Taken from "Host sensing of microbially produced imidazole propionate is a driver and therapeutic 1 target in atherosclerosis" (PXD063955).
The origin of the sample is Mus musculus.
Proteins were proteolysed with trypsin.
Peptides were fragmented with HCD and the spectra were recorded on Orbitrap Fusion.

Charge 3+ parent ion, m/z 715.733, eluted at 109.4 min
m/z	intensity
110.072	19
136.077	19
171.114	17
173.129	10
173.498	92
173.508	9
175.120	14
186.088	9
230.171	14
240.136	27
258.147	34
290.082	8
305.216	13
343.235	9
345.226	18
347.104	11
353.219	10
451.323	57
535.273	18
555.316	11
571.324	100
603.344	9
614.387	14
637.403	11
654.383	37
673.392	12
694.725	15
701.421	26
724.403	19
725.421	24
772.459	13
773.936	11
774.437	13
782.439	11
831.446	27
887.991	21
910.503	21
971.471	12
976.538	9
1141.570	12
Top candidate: IGSLIDVNQSK[TMTpro]DPEGLR
Probability: 0.99
Formula: C86[13C]7H158N24[15N]2O31
Monoisotopic mass: 2144.1762 Da
Cleavages seen: 10 of 16
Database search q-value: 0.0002
Precursor neutral mass: 2144.177 Da
Residues whose order the peaks leave open: I1-G2, N8-Q9, S10-D12, P13-E14, G15-L16
Peak labels: 171.114 (b2), 175.120 (y1), 240.136 (b3-H2O), 258.147 (b3), 305.216 (cleaved tag), 345.226 (y3), 353.219 (b4-H2O), 571.324 (y5), 603.344 (y8^2+), 724.403 (y10^2+), 773.936 (y11^2+), 774.437 (int(K[TMTpro]DPE)), 831.446 (y12^2+), 887.991 (y13^2+)